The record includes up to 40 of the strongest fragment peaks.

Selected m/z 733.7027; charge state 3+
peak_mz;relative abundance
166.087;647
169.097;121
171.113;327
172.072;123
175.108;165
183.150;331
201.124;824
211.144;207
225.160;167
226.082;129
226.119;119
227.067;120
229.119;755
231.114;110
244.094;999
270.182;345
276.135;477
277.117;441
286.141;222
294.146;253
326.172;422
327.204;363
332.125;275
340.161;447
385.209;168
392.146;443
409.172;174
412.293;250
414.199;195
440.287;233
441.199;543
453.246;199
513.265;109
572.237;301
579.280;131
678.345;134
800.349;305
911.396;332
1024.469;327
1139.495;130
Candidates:
1) VEPIDDMPAGNIVGLVGIDQF (confidence 90%)
Precursor error: -3.0 ppm; Share of listed intensity explained: 65%; Backbone bonds with an ion: 9 of 20; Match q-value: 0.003; Source protein: Elongation factor 2 (SMACR_00852, A0A8S9A7J5); Residues: 443-463; Precursor neutral mass: 2198.086 Da; Termini: one end was not made by the enzyme; Order not fixed by the main ion series: V1-E2, I4-M7, P8-N11, I12-L15, G17-I18
Ions assigned: 166.087 = y1, 201.124 = a2, 226.119 = internal PAG, 229.119 = b2, 270.182 = internal IVG, 276.135 = y2-H2O, 277.117 = y2-NH3, 286.141 = internal GID, 294.146 = y2, 326.172 = b3, 327.204 = internal NIV, 340.161 = internal PAGN, 385.209 = internal VGID, 392.146 = y3-NH3, 409.172 = y3, 414.199 = internal GIDQ, 441.199 = internal PIDD, 453.246 = internal PAGNI, 572.237 = internal PIDDM, 579.280 = y5, 678.345 = y6, 800.349 = b7, 1139.495 = b11

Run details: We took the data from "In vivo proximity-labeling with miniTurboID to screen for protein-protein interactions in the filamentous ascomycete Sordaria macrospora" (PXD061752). Organism(s): Sordaria macrospora. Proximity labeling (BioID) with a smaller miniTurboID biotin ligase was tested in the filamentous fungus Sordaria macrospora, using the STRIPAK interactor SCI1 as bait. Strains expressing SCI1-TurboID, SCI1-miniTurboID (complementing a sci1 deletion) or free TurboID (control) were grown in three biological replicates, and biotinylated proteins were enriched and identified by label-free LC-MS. Experimental condition: material: mycelium, biotin affinity-enriched proteins; medium: Biomalt maize medium. The digestion used trypsin. The peptides were measured on Q Exactive HF. These are deconvoluted peaks, so an ion of higher charge, the precursor included, can appear at its 1+ m/z.